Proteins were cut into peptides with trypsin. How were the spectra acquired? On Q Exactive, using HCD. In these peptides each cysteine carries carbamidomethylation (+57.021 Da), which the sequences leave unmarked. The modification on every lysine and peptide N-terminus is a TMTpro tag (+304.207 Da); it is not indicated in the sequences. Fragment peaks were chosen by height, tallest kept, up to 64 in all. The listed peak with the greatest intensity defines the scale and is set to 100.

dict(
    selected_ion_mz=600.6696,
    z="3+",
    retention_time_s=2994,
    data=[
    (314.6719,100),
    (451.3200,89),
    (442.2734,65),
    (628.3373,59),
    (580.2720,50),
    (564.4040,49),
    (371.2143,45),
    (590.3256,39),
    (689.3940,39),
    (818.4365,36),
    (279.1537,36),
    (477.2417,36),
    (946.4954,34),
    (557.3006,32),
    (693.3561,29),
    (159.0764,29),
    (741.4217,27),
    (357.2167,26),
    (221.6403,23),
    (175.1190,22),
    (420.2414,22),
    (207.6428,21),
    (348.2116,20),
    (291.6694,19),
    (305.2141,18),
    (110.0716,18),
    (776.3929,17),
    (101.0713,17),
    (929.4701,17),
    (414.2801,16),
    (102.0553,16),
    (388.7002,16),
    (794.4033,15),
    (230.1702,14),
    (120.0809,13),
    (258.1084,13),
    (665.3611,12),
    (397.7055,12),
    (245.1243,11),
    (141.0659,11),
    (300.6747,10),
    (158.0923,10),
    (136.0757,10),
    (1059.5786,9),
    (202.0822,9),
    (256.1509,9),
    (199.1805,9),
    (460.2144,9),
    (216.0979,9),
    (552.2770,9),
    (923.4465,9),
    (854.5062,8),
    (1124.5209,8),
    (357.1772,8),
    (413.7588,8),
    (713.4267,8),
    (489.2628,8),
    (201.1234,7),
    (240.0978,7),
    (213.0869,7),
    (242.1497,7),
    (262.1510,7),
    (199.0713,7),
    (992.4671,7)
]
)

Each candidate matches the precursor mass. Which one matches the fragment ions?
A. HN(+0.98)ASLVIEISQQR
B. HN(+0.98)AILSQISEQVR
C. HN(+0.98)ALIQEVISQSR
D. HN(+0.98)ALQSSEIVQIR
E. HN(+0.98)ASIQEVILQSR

(C)

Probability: 99%
Labelled peaks: 101.0713 (imm. Q), 102.0553 (imm. E), 110.0716 (imm. H), 158.0923 (y_1-NH3), 175.1190 (y_1), 201.1234 (internal IS), 216.0979 (internal SQ), 221.6403 (b_1(2+)), 240.0978 (internal QE-H2O), 242.1497 (internal IQ), 245.1243 (y_2-NH3), 258.1084 (internal QE), 262.1510 (y_2), 279.1537 (b_2(2+)), 305.2141 (intact tag), 314.6719 (b_3(2+)), 357.1772 (internal QEV), 371.2143 (b_4(2+)), 414.2801 (a_1), 442.2734 (b_1), 460.2144 (y_4-NH3), 477.2417 (y_4), 557.3006 (b_2), 590.3256 (y_5), 628.3373 (b_3), 689.3940 (y_6), 713.4267 (a_4), 741.4217 (b_4), 818.4365 (y_7), 854.5062 (b_5), 929.4701 (y_8-NH3), 946.4954 (y_8), 1059.5786 (y_9)